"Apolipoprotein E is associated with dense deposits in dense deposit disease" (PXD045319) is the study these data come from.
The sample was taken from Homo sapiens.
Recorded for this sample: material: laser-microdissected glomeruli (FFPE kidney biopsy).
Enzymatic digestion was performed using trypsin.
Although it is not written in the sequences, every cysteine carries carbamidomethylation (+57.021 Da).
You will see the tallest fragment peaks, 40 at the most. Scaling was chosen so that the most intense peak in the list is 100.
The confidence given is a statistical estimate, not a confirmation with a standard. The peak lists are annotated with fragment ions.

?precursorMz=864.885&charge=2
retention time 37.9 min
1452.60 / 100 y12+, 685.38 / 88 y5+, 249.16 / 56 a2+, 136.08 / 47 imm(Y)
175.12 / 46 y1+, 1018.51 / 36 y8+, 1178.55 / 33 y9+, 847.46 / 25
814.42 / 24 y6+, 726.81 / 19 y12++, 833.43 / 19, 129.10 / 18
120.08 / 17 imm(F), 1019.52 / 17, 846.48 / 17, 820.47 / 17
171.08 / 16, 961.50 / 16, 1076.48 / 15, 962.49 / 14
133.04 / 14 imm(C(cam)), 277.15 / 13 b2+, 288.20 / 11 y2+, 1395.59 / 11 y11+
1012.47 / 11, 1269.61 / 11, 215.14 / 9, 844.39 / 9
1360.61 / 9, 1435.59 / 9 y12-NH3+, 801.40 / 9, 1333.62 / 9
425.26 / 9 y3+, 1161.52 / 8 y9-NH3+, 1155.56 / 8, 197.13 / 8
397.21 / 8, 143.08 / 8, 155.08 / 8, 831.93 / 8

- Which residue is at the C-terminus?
  Arginine (R)

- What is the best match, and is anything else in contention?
  YIGGCCGFEPYHIR, probability 0.99

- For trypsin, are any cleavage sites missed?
  The peptide contains none.

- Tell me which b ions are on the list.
  b2.

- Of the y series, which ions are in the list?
  y1, y2, y3, y5, y6, y8, y9, y11 and y12.